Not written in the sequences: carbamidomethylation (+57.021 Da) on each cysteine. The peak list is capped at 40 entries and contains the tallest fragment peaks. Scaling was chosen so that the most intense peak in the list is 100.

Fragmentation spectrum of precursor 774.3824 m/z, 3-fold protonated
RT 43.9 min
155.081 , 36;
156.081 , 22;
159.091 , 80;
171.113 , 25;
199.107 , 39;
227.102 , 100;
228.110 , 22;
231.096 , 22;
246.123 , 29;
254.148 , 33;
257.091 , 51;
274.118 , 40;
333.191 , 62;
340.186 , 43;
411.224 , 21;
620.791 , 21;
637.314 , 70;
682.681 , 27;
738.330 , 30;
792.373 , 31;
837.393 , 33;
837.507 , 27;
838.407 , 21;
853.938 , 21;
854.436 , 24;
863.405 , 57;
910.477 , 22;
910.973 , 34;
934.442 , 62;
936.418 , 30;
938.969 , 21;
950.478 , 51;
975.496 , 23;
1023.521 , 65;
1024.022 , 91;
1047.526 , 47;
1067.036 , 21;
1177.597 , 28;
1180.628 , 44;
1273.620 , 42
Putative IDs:
- QAYDRNPDLANLLVDEEFAK (0.60)
Measured neutral mass: 2320.125 Da
Peak labels: 738.330 y6 | 837.393 y7 | 950.478 y8 | 1177.597 y10 | 620.791 b11-H2O^2

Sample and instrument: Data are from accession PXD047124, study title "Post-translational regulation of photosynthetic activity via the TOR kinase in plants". The sample analysed here came from Nicotiana benthamiana. The peptides result from digestion with trypsin. MS2 spectra: HCD, acquired on Q Exactive.